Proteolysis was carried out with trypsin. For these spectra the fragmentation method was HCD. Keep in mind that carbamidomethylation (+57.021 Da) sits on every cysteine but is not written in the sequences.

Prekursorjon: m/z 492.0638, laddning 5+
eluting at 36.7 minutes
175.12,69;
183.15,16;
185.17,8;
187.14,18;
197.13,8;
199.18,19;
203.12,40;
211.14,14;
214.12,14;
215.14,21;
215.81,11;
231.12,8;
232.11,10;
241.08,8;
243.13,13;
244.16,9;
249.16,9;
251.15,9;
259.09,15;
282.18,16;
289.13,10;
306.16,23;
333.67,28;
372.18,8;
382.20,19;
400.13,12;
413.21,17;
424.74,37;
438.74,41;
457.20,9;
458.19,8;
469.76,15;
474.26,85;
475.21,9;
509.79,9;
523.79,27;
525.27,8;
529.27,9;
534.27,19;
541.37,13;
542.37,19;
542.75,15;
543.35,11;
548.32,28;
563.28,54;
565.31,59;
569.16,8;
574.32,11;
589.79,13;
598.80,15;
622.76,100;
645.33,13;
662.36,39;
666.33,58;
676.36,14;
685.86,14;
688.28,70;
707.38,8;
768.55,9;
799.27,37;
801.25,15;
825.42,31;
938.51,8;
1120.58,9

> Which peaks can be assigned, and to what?
474.26 = b9++, 565.31 = y15+++, 666.33 = b6, 438.74 = b8++, 662.36 = y6, 825.42 = y7, 548.32 = y5, 333.67 = b6++, 523.79 = b10++, 382.20 = b7++, 534.27 = y9++, 413.21 = y7++, 282.18 = internal-PLA, 598.80 = y10++, 469.76 = y8++, 589.79 = y10-H2O++, 645.33 = y6-NH3, 574.32 = b11++, 529.27 = b5, 525.27 = y9-H2O++, 938.51 = y8, 372.18 = internal-LEE

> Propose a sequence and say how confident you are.
GRDTVHPLAVTLEELYNGSTRK - very high, 99%

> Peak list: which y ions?
y5, y6, y7, y8, y9, y10 and y15.

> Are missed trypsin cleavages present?
2, after R2 and R21.